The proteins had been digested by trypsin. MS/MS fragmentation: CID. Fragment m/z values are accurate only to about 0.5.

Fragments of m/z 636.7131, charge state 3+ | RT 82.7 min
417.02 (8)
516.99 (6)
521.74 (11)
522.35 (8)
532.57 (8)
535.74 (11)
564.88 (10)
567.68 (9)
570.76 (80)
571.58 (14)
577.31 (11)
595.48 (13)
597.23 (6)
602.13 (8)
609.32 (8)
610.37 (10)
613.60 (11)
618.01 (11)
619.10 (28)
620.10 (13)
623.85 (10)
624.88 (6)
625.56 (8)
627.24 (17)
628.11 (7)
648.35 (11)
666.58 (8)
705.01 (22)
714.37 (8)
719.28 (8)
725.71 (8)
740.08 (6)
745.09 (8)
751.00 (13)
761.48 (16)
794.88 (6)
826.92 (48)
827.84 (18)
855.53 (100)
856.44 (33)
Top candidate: VVPLPSSVSPIIAASVMLK
Match probability: 0.90
Other contenders: none in contention
Modifications: none
Chemical formula: C88H154N20O24S
Error: +0.5 ppm
Explained intensity: 27%
Cleavages seen: 5 of 18
Measured neutral mass: 1907.117 Da
Residues whose order the peaks leave open: P3-S9, P10-I12, S15-K19
Peaks accounted for: 855.53: y17++ | 761.48: b8-H2O+ | 595.48: b12++ | 521.74: y10++ | 577.31: y5+ | 648.35: y6+ | 666.58: b14++ | 719.28: y7+